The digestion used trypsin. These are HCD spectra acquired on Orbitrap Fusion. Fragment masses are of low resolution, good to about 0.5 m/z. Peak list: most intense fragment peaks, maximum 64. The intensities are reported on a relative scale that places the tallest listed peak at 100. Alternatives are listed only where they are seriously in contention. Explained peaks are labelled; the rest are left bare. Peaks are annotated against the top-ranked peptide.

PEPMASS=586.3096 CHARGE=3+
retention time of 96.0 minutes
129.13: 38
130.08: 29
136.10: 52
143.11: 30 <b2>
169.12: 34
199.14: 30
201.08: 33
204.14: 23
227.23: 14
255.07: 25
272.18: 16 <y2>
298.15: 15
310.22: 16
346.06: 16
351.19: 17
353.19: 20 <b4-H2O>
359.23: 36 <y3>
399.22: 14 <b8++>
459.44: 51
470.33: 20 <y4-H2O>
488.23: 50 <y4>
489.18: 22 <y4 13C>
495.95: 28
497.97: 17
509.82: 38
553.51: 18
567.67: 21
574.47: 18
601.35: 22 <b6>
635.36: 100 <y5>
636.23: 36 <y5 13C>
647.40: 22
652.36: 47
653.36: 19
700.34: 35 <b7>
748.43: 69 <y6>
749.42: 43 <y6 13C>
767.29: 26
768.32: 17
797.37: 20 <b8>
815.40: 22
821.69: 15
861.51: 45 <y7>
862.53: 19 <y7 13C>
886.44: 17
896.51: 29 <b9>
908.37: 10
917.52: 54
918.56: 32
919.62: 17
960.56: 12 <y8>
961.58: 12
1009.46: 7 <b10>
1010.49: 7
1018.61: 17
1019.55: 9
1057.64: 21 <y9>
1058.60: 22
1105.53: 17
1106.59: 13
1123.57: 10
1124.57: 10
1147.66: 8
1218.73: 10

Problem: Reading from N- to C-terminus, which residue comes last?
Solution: Arginine (R).

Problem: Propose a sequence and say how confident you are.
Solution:
* AALDDDVPVLLFESPR, probability 0.99